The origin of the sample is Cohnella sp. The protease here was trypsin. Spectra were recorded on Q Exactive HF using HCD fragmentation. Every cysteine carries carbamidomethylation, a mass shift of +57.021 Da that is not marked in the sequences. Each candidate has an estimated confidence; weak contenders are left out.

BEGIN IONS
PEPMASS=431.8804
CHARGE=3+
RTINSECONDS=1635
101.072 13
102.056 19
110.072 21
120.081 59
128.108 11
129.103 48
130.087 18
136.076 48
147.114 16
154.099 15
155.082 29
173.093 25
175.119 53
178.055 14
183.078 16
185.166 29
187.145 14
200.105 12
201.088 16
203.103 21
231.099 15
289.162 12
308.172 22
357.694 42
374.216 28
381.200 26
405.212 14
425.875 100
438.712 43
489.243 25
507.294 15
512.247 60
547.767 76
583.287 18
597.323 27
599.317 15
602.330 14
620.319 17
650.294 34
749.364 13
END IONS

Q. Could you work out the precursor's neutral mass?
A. The value is 1292.619 Da, the product of (m/z − 1.00728) and 3.

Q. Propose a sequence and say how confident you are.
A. QAAFDRAETER [99%]

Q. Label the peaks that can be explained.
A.
425.88 → precursor-H2O(3+)
547.77 → y9(2+)
512.25 → y8(2+)
120.08 → imm. F
175.12 → y1
438.71 → y7(2+)
381.20 → y6(2+)
173.09 → AE-CO internal
203.10 → ET-CO internal
102.06 → imm. E
583.29 → y10(2+)
183.08 → b2-NH3
201.09 → AE internal
231.10 → ET internal
405.21 → y3
101.07 → a1
200.11 → b2

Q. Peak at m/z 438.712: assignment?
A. The peak at m/z 438.712 is y7(2+): the last 7 residues (DRAETER), charge 2+.

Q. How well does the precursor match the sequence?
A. The calculated m/z comes out at 431.8776, for an error of +6.5 ppm.